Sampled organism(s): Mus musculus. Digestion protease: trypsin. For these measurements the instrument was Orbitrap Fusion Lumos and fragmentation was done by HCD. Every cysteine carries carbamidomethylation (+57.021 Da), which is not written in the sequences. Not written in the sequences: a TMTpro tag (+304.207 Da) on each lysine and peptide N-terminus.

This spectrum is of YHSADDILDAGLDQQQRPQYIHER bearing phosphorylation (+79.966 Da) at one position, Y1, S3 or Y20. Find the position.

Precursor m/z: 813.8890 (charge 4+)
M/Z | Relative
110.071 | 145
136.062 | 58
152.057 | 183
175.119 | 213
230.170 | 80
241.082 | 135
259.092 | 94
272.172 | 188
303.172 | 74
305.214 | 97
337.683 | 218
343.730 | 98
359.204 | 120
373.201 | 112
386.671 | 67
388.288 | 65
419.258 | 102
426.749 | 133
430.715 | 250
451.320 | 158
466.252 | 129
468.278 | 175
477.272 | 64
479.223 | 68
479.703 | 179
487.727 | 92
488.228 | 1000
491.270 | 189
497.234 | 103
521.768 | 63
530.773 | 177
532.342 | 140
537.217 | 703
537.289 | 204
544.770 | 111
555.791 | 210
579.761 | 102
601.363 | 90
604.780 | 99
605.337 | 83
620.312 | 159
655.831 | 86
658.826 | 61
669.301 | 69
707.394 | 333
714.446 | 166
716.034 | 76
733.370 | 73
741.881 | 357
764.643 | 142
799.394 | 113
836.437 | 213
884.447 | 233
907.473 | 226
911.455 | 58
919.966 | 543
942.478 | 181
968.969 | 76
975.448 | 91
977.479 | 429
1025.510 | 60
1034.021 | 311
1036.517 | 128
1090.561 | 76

The modification is assigned to S3: YHS(+79.97)ADDILDAGLDQQQRPQYIHER. Judged by b2(2+) at 303.172, b1 at 468.278 and b2 at 605.337, the fit is to S3 and not to Y1. Supporting ion data: b6(2+) at 537.217, y15(2+) at 919.966 and y16(2+) at 977.479. Fit: S3, not Y20.

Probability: 0.99
Assigned peaks: 175.12 -> y1 | 942.48 -> y7 | 741.88 -> y11(2+) | 799.39 -> y12(2+) | 884.45 -> y14(2+) | 919.97 -> y15(2+) | 977.48 -> y16(2+) | 1034.02 -> y17(2+) | 1090.56 -> y18(2+) | 468.28 -> b1 | 605.34 -> b2 | 303.17 -> b2(2+) | 386.67 -> b3(2+) | 479.70 -> b5(2+) | 537.22 -> b6(2+) | 733.37 -> y11-NH3(2+) | 911.46 -> y15-NH3(2+) | 968.97 -> y16-NH3(2+) | 1025.51 -> y17-NH3(2+) | 337.68 -> b3-H3PO4(2+) | 373.20 -> b4-H3PO4(2+) | 430.72 -> b5-H3PO4(2+) | 975.45 -> b6-H3PO4 | 488.23 -> b6-H3PO4(2+) | 544.77 -> b7-H3PO4(2+) | 658.83 -> b9-H3PO4(2+) | 110.07 -> imm H | 305.21 -> tag ion